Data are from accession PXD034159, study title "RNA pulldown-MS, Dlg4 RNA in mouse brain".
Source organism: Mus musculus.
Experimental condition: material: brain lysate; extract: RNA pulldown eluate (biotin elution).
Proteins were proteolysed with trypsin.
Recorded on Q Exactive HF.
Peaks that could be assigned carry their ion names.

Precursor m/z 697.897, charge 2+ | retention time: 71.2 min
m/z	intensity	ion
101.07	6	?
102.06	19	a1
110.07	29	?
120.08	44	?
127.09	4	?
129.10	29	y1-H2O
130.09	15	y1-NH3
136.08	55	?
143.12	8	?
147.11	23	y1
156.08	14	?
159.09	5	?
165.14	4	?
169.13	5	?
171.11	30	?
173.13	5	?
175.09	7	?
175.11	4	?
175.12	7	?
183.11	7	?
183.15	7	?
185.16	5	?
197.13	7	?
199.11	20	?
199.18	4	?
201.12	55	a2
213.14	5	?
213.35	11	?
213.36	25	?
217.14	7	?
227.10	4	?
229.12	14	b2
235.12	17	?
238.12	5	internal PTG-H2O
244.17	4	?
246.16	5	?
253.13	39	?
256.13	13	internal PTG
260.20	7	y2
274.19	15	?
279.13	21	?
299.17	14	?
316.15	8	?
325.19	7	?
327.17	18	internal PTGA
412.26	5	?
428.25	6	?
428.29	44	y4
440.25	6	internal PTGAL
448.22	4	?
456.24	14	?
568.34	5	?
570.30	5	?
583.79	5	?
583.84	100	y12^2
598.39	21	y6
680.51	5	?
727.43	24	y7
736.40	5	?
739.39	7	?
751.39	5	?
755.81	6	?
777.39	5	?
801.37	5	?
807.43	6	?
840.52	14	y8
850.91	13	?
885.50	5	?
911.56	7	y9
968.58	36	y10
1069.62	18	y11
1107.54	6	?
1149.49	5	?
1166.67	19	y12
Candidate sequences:
1. EVPTGALEGLPALK [99%]
Elemental formula: C63H107N15O20
Calculated mass: 1393.7817 Da
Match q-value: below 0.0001
Source protein: Chondroadherin-like protein (Chadl, E9Q7T7)
Protein positions: 582-595
Organism: Mus musculus